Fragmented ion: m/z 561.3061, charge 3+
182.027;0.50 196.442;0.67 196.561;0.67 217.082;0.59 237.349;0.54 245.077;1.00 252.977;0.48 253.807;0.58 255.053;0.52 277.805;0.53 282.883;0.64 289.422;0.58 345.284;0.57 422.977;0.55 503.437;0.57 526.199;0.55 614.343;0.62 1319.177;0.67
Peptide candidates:
#1 DEILFSLLHPGWVR (confidence 60%)
Explained peaks:
- y(5), 614.343
- b(2), 245.077
- a(2), 217.082

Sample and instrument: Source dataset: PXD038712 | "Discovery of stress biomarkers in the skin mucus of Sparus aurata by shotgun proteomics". organism=Sparus aurata. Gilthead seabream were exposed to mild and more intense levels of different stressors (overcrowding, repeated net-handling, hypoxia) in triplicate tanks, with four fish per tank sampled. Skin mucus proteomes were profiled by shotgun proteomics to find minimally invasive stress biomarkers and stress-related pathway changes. Sample conditions: material: skin mucus; treatment: hypoxia. The protein sample was treated with trypsin for digestion. Data were collected on Q Exactive.